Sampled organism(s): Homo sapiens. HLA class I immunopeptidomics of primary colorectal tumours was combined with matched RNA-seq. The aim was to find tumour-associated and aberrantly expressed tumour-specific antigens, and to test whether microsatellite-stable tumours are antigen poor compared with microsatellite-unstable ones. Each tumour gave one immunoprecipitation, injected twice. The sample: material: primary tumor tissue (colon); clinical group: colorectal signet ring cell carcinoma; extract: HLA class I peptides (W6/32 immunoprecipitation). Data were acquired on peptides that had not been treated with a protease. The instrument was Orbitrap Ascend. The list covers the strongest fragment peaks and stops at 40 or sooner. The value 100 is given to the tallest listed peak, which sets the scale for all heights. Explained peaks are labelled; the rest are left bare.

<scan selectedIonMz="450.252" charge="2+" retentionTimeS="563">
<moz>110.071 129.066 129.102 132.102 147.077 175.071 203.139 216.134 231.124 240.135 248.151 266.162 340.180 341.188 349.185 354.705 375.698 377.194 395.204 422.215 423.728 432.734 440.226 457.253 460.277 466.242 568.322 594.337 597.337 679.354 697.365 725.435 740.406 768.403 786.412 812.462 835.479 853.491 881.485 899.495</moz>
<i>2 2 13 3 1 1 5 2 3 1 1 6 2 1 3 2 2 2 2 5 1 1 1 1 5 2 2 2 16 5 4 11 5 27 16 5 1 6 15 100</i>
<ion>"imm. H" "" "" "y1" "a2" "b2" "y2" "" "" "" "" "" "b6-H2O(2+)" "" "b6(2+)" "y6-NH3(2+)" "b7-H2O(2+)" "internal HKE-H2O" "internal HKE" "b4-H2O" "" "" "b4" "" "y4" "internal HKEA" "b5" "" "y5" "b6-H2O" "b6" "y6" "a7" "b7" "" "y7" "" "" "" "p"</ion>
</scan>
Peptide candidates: {"SSKHKEAL": "99%"}
PTMs: none
Calculated monoisotopic mass: 898.4872 Da
Share of listed intensity explained: 74%
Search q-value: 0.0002
Protein: Transcription factor PU.1 (SPI1, P17947)
Location: 202-209
Species: Homo sapiens
Neutral mass: 898.489 Da